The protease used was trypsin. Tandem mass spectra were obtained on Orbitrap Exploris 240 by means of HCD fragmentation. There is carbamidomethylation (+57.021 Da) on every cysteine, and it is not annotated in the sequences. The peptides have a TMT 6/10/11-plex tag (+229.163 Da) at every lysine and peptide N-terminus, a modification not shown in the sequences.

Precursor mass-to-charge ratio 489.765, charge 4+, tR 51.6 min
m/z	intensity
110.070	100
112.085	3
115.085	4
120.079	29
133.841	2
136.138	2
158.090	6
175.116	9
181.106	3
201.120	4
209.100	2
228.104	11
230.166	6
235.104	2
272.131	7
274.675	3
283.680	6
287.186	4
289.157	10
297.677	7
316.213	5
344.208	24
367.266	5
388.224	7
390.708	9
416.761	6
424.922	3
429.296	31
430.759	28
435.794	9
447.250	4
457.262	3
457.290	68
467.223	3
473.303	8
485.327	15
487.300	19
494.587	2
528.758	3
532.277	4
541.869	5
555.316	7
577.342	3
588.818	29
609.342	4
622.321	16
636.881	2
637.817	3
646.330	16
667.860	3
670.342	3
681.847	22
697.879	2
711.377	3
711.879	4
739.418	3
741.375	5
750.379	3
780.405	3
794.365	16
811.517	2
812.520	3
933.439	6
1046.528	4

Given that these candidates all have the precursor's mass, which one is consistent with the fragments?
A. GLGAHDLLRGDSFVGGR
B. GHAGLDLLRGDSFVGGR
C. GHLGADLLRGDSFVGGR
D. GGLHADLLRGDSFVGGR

D (GGLHADLLRGDSFVGGR).

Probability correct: 99%
Peak labels: 110.070 = immonium H | 112.085 = immonium R-NH3 | 120.079 = immonium F | 158.090 = y1-NH3 | 175.116 = y1 | 181.106 = internal-HA-CO | 209.100 = internal-HA | 230.166 = cleaved tag | 235.104 = internal-SF | 272.131 = y3-NH3 | 287.186 = b1 | 289.157 = y3 | 297.677 = b4^2+ | 316.213 = a2 | 344.208 = b2 | 388.224 = y4 | 390.708 = b6^2+ | 429.296 = a3 | 447.250 = b7^2+ | 457.290 = b3 | 467.223 = y9-NH3^2+ | 532.277 = y10^2+ | 588.818 = y11^2+ | 622.321 = y6 | 637.817 = y12-NH3^2+ | 646.330 = y12^2+ | 667.860 = b11^2+ | 681.847 = y13^2+ | 711.377 = b12^2+ | 711.879 = b12^2+ isotope | 741.375 = y14-H2O^2+ | 750.379 = y14^2+ | 780.405 = b6 | 794.365 = y8 | 933.439 = y9-NH3 | 1046.528 = y10-NH3